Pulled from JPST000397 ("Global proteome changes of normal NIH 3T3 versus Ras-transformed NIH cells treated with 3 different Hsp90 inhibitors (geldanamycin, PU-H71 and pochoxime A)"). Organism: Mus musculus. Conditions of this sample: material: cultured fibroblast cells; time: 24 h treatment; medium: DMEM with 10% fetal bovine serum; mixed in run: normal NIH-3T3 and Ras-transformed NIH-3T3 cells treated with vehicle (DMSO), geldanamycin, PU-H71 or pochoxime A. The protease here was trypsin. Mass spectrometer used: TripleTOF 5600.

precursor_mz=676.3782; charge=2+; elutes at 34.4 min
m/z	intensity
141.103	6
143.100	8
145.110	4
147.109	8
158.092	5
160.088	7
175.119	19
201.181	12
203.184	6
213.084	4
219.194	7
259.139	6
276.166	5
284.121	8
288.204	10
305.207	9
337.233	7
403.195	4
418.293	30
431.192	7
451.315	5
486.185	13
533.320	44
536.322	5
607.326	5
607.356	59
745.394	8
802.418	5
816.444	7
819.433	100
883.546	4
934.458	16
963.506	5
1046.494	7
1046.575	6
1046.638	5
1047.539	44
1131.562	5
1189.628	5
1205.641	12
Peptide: [+304.2054]-IDPDAFITR
Confidence in the match: confident, 99%
Modified residues: an iTRAQ 8-plex tag on the N-terminus; Molecular formula: C54[13C]7H98N15[15N]O18; Share of listed intensity explained: 62%; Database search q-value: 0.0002; Source protein: Stalled ribosome sensor GCN1 (Gcn1, E9PVA8); Protein positions: 696-704; Measured neutral mass: 1350.742 Da; Order not fixed by the main ion series: P3-D4
Peak identities: 158.092: y1-NH3, 175.119: y1, 213.084: internal DP, 259.139: y2-NH3, 276.166: y2, 284.121: internal PDA, 418.293: b1, 431.192: internal PDAF, 533.320: b2, 536.322: y4, 607.356: y5, 745.394: b4, 802.418: y7-NH3, 816.444: b5, 819.433: y7, 934.458: y8, 963.506: b6